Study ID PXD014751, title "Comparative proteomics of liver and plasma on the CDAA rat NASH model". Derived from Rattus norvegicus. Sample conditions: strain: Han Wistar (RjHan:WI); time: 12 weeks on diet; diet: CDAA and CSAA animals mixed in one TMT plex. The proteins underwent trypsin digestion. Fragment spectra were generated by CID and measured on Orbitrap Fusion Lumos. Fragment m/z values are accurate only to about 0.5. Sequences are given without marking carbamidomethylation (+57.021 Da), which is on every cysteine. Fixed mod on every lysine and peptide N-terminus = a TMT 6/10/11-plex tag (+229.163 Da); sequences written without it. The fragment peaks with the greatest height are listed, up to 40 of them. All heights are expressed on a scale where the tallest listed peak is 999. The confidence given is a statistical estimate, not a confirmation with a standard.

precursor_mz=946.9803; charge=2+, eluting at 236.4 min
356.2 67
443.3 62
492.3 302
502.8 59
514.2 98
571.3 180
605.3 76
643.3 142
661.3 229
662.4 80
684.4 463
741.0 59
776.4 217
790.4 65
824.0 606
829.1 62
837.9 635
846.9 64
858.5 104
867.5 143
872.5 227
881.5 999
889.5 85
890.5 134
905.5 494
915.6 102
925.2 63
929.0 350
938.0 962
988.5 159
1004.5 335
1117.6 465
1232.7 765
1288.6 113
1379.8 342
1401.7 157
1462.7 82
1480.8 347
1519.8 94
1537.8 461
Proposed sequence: FDLGQDVIDFTGHSL
Assignment confidence: 0.99
Error: -3.1 ppm | Intensity explained: 77% | Protein match: Rab GDP dissociation inhibitor beta (Gdi2, P50399) | Protein positions: 175-189 | Organism: Rattus norvegicus | Measured neutral mass: 1891.946 Da
Fragment annotation: y3 356.2; y5 514.2; y6 661.3; y7 776.4; y8 889.5; y9 988.5; y12 1288.6; y13 1401.7; b2 492.3; b3 605.3; b4 662.4; b5 790.4; b6 905.5; b7 1004.5; b8 1117.6; b9 1232.7; b10 1379.8; b11 1480.8; b12 1537.8; b13^2+ 837.9; b14^2+ 881.5; y6-18 643.3; b11-18 1462.7; b12-18 1519.8; b13-18^2+ 829.1; b14-18^2+ or y8-17 872.5; precursor-18^2+ 938.0